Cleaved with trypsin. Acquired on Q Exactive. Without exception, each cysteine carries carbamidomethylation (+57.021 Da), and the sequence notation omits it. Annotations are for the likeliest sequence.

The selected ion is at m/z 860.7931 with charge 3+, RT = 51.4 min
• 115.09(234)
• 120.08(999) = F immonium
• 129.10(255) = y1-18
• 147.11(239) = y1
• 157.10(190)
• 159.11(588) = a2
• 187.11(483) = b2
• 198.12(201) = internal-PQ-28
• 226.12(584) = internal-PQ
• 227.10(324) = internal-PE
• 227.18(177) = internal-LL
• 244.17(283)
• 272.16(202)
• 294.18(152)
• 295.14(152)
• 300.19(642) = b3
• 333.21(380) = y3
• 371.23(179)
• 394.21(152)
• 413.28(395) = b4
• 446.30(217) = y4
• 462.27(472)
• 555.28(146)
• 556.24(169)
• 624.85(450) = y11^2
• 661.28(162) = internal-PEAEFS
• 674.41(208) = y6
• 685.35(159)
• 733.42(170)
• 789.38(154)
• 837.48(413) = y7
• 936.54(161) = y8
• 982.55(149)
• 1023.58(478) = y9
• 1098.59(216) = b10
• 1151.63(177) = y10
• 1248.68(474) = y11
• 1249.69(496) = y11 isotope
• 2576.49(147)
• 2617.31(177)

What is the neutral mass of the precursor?
The calculation (m/z − 1.00728) × 3 returns 2579.357 Da.

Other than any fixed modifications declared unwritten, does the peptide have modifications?
Yes, modified as follows: deamidation on N18.

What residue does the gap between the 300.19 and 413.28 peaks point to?
Peak-to-peak difference 113.09; matches leucine or isoleucine (L/I), residue mass 113.08.

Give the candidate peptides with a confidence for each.
SVLLMKPEAEFSPQSVYN(deam)LLSVK, probability 95%

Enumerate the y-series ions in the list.
y1, y3, y4, y6, y7, y8, y9, y10 and y11.